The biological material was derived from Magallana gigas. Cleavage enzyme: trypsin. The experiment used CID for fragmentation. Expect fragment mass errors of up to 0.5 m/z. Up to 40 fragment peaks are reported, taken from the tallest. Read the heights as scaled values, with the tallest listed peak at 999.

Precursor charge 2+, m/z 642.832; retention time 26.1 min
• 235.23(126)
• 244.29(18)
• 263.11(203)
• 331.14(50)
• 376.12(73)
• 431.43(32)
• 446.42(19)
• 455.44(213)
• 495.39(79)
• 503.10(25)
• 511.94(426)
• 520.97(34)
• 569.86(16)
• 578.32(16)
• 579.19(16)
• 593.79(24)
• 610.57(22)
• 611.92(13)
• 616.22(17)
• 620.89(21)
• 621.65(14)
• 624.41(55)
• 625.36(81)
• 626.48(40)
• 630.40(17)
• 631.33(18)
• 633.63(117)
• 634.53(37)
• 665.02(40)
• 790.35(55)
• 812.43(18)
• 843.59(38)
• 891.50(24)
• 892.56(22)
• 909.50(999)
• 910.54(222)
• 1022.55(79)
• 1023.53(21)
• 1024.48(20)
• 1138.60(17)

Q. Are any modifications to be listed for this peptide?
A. No, none to report.

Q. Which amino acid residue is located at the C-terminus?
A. Lysine, i.e. K.

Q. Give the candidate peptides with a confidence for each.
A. YVIPSTEPHNK
Confidence in the match: 99%

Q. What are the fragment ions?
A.
mz,ion
495.39,y4
624.41,y5
909.50,y8
1022.55,y9
511.94,y9^2
263.11,b2
376.12,b3
790.35,b7
1138.60,b10
891.50,y8-H2O
235.23,a2
455.44,y8^2 or b4-H2O
633.63,prec-H2O^2
910.54,y8 isotope
1023.53,y9 isotope

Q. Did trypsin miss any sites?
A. Zero missed sites.

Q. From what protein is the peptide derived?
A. EGF-like domain-containing protein (A0A8W8MS51), residues 1163 to 1173; number of other genes with the same peptide: 5.

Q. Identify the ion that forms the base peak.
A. That peak, m/z 909.50, is y8: the last 8 residues (PSTEPHNK), charge 1+.